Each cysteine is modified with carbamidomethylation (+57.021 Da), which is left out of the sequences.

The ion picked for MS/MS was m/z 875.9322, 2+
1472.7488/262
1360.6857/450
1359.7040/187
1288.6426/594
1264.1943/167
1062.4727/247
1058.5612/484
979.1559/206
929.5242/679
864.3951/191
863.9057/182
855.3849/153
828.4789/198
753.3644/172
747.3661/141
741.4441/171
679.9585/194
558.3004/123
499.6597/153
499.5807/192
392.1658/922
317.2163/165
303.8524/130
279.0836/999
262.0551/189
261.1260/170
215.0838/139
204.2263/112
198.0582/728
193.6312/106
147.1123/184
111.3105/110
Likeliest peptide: MM[+15.9949]LATEETSPDLVGIK
Probability: 0.80
Close rivals: M[+15.9949]MLATEETSPDLVGIK, 0.20
Source protein: Dystonin (DST, Q03001) | Organism: Homo sapiens | Precursor neutral mass: 1749.850 Da
Annotated peaks, assuming the first:
m/z 279.08: b2
m/z 392.17: b3
m/z 929.52: y9
m/z 1288.64: y12
m/z 1058.56: y10
m/z 828.48: y8
m/z 1359.70: y13
m/z 147.11: y1
m/z 741.44: y7
m/z 261.13: internal-M[+15.9949]L
m/z 317.22: y3
m/z 215.08: b2-CH4SO

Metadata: This sample is of Homo sapiens origin. The peptides result from digestion with trypsin. For these spectra the fragmentation method was HCD.